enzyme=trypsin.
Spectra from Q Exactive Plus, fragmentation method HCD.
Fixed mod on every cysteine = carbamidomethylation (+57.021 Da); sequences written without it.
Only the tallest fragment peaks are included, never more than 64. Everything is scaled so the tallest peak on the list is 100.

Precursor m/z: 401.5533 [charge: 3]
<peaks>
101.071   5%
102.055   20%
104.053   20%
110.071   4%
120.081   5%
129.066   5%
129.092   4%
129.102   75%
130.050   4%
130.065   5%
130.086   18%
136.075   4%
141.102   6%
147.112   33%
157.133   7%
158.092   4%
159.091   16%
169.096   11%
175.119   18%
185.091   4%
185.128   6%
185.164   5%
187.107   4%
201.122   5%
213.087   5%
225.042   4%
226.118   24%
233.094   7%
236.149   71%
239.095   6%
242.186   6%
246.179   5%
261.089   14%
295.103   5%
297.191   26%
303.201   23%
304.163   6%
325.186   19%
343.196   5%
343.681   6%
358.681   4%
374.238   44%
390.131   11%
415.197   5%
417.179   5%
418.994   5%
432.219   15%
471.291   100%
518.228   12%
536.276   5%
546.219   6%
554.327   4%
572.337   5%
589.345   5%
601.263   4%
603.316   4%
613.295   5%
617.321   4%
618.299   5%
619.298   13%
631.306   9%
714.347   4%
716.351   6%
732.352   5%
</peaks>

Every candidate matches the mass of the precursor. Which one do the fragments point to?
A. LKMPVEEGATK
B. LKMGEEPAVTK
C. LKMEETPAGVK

It is C, LKMEETPAGVK. Match counts for b and y ions: 2 for A, 2 for B and 10 for C.

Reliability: secure, 99%
Annotated peaks: 101.071 -> internal AG-CO, 102.055 -> Imm-E, 104.053 -> Imm-M, 129.066 -> internal AG, 129.102 -> y1-H2O, 130.086 -> y1-NH3, 141.102 -> internal PA-CO, 147.112 -> y1, 169.096 -> internal PA, 226.118 -> internal PAG, 233.094 -> internal ME-CO, 236.149 -> y5 2+, 242.186 -> b2, 246.179 -> y2, 261.089 -> internal ME, 303.201 -> y3, 325.186 -> internal PAGV, 374.238 -> y4, 390.131 -> internal MEE, 471.291 -> y5, 518.228 -> internal KMEE, 536.276 -> y10-H2O 2+, 554.327 -> y6-H2O, 572.337 -> y6, 603.316 -> a5, 613.295 -> b5-H2O, 631.306 -> b5, 714.347 -> b6-H2O, 732.352 -> b6